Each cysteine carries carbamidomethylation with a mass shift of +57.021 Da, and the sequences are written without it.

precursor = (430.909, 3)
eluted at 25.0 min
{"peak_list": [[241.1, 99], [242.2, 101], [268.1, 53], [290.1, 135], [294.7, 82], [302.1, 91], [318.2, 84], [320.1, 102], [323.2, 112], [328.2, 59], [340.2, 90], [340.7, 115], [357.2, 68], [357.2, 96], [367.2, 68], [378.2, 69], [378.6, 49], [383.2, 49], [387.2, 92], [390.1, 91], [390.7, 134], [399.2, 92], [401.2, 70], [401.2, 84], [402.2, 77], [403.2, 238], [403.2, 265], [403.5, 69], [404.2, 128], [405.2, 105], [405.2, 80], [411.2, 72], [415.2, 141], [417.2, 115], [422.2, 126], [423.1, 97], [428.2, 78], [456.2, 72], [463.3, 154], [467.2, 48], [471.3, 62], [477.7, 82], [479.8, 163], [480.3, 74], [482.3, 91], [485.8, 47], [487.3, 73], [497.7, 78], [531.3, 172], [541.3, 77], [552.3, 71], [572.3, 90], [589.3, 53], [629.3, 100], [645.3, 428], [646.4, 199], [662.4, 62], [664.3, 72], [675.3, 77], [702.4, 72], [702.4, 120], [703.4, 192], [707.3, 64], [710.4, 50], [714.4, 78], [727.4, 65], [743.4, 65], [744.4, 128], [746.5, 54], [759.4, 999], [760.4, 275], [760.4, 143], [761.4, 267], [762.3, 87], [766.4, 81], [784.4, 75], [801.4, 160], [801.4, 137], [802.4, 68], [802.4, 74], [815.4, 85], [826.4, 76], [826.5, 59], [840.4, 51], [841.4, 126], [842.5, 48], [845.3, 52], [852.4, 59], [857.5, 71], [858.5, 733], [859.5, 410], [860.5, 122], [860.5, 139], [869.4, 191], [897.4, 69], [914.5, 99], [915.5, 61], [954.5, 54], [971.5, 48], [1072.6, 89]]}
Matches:
#1 FATIVNK[GG]IDR	99%
Molecular formula: C57H95N17O17 | Intensity explained: 34% | Cleavages seen: 8 of 9 | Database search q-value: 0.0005 | Order not fixed by the main ion series: D9-R10
Identified fragments: 290.1 [y2] | 302.1 [b3-18] | 320.1 [b3] | 403.2 [y3] | 415.2 [b4-18] | 572.3 [y9^2] | 645.3 [y4] | 759.4 [y5] | 760.4 [y5+i] | 840.4 [y6-18] | 841.4 [y6-17] | 842.5 [y6-17+i] | 858.5 [y6] | 859.5 [y6+i] | 954.5 [y7-17] | 971.5 [y7] | 1072.6 [y8]

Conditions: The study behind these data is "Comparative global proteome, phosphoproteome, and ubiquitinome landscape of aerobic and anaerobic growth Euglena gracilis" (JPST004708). The sample derives from Euglena gracilis. Recorded for this sample: strain: NIES-48; material: cells; treatment: anaerobic (sealed, dark, no shaking, 2 days); medium: nitrogen-free modified Cramer-Myers medium pH 3.5; extract: K-epsilon-GG ubiquitin remnant peptide enrichment; method: timsTOF HT, 60 min gradient, DDA. The proteins had been digested by trypsin. Low-resolution MS/MS; allow 0.5 m/z on fragment masses.